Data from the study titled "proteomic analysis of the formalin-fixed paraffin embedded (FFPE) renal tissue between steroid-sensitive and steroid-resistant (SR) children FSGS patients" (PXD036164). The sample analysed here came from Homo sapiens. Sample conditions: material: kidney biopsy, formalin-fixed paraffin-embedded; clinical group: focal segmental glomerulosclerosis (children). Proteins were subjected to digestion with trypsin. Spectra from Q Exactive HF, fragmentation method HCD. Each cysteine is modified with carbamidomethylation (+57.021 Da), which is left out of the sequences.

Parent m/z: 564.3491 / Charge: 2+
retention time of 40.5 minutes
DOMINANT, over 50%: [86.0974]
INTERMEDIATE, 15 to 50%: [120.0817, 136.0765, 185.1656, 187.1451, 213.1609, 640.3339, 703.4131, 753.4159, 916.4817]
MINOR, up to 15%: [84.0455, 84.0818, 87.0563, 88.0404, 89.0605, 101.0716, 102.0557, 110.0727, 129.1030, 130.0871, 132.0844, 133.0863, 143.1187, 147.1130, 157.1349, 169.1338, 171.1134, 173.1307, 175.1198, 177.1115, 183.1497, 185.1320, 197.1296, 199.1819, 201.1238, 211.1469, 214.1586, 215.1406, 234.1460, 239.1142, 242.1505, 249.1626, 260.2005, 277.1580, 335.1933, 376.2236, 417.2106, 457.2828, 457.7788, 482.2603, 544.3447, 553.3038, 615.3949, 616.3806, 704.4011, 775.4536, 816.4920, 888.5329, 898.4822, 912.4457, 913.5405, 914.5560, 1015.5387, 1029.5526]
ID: TLPISLQSIR
Certainty: 80%
Measured neutral mass: 1126.684 Da
Matched peaks: 84.0455 -> Imm-Q-NH3, 86.0974 -> Imm-L/I, 101.0716 -> Imm-Q, 175.1198 -> y1, 187.1451 -> a2, 197.1296 -> b2-H2O, 215.1406 -> b2, 457.2828 -> y8++, 616.3806 -> y5, 703.4131 -> y6, 816.4920 -> y7, 913.5405 -> y8